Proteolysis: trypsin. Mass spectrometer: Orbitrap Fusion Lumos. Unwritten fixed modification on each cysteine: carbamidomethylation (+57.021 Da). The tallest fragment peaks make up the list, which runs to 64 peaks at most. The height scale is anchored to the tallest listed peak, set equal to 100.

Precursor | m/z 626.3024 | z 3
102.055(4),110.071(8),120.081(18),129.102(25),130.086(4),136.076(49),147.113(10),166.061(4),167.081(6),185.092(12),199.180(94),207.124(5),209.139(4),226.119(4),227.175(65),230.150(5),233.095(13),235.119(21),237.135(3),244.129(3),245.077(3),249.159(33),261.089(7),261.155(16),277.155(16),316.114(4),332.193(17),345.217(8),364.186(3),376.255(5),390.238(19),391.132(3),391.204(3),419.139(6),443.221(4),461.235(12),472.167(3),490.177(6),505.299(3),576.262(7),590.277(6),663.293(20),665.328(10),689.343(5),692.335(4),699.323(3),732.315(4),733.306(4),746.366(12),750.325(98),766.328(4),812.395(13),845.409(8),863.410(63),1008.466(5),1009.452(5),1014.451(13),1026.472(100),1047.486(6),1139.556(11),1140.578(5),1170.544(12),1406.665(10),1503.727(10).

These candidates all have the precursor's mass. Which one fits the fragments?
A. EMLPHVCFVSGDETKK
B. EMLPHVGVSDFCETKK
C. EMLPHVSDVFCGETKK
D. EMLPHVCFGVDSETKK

Candidate B: EMLPHVGVSDFCETKK. The b and y ions that match come to 8 for A, 10 for B, 8 for C and 8 for D.

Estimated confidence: near certain, 99%
Labelled peaks:
- 102.06: a1
- 110.07: immonium H
- 120.08: immonium F
- 129.10: y1-H2O
- 130.09: y1-NH3
- 147.11: y1
- 233.10: a2
- 261.09: b2
- 376.26: y3
- 505.30: y4
- 590.28: b5-H2O
- 665.33: y5
- 689.34: b6-H2O
- 746.37: b7-H2O
- 812.40: y6
- 1014.45: y8
- 1047.49: b10-H2O
- 1170.54: y10
- 1406.67: y12
- 1503.73: y13